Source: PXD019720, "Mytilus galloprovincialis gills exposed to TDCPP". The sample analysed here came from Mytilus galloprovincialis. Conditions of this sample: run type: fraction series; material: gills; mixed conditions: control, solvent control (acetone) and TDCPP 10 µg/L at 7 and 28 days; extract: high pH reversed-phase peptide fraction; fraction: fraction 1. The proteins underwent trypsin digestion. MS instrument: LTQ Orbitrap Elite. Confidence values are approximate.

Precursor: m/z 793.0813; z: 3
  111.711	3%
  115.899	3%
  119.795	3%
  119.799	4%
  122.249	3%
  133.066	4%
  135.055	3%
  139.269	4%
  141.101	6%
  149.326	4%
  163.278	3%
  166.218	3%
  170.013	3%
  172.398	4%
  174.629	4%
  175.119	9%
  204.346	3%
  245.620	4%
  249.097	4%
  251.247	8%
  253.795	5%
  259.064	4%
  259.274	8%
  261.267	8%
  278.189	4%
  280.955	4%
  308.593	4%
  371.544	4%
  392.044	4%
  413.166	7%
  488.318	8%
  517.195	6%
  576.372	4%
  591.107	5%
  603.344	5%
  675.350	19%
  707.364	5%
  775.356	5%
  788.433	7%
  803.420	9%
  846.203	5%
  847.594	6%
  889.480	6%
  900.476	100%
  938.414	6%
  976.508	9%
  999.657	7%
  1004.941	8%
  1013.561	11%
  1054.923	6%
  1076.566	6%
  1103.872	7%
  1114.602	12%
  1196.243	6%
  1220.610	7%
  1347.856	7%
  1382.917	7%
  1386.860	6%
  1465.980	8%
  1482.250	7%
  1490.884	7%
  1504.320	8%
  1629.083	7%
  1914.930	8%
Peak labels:
175.119  y1
413.166  PAED internal
488.318  y4
603.344  y5
675.350  b4
788.433  b5
803.420  y7
889.480  b6
900.476  y8
976.508  b7
1013.561  y9
1114.602  y10
Peptide: SDK(tmt)DLTSGTETLPAEDVITR
Confidence: almost certain, 99%
Elemental formula: C97[13C]4H170N25[15N]O39
Monoisotopic mass: 2376.2223 Da
Error: -0.1 ppm
Intensity explained: 43%
Species: Mytilus galloprovincialis
Order not shown by the fragments: S1-D4, G8-E10, A14-E15, V17-T19